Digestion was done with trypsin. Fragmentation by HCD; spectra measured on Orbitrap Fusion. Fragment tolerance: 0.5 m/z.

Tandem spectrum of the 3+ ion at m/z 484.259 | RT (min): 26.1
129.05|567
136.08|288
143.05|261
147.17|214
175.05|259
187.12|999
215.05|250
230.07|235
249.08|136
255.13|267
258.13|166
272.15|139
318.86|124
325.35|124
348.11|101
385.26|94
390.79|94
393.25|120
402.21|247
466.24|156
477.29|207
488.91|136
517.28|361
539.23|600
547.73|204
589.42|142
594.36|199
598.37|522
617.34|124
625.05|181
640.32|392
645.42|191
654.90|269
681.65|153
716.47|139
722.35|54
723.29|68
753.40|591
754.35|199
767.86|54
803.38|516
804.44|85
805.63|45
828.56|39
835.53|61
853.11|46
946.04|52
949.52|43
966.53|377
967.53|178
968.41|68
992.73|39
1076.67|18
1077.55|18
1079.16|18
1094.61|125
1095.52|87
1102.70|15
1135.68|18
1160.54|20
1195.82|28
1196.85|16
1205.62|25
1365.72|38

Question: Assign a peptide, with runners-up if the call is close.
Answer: AALTQYSAKDINR
Reliability: confident

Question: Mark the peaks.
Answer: 136.08 is imm. Y | 143.05 is b2 | 175.05 is y1 | 272.15 is y2-NH3 | 385.26 is y3-NH3 | 393.25 is y7-H2O 2+ or y10-H2O 3+ | 402.21 is y3 | 517.28 is y4 | 539.23 is y9-H2O 2+ or y9-NH3 2+ | 547.73 is y9 2+ | 589.42 is y10-H2O 2+ | 598.37 is y10 2+ | 645.42 is y5 | 654.90 is y11 2+ | 716.47 is y6 | 803.38 is y7 | 804.44 is y7 iso1 | 949.52 is y8-NH3 | 966.53 is y8 | 967.53 is y8 iso1 | 1094.61 is y9 | 1095.52 is y9 iso1

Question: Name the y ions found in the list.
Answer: y1, y3, y4, y5, y6, y7, y8, y9, y10 and y11.

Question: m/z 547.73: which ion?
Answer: m/z 547.73 is y9 2+: the last 9 residues (QYSAKDINR), charge 2+.